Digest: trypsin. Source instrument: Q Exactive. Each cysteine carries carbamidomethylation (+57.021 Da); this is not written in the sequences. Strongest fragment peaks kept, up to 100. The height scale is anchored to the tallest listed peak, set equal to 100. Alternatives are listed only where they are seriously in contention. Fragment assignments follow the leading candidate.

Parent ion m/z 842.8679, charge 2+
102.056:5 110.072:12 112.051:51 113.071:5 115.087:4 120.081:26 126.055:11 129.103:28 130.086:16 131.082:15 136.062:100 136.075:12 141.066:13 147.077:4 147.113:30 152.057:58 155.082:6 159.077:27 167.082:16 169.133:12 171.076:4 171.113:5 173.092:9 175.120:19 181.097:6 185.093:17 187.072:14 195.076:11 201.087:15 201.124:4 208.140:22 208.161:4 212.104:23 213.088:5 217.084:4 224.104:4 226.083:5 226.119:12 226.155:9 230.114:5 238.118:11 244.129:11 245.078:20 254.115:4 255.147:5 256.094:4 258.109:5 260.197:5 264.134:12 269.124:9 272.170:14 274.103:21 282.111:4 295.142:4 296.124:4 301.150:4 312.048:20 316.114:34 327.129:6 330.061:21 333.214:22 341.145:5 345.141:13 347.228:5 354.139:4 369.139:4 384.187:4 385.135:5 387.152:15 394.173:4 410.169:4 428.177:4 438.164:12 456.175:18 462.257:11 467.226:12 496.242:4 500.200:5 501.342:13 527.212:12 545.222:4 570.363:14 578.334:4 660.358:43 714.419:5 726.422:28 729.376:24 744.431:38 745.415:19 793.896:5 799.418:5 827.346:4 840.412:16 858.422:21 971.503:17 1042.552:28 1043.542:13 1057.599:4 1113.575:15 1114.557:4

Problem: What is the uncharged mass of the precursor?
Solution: 1683.721 Da, from (m/z − 1.00728) × 2.

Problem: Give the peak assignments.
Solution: 147.113 y1 +K, 333.214 y3 +SV, 462.257 y4 +E, 660.358 y6 +PT, 159.077 b2 +AS, 230.114 b3 +A, 345.141 b4 +D, 545.222 b6 +EA, 129.103 y1-H2O, 130.086 y1-NH3, 729.376 y7-H3PO4, 858.422 y8-H3PO4, 971.503 y9-H3PO4, 1042.552 y10-H3PO4, 1113.575 y11-H3PO4, 141.066 b2-H2O, 212.104 b3-H2O, 327.129 b4-H2O, 456.175 b5-H2O, 527.212 b6-H2O, 131.082 a2, 256.094 internal SAD-H2O, 274.103 internal SAD, 316.114 internal ADE, 387.152 internal ADEA, 102.056 imm E

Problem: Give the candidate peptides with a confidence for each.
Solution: ASADEAALES(ph)PTESVK (confidence 99%)

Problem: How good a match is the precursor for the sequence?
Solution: The theoretical value, m/z 842.8693, yields a relative error of -1.7 ppm.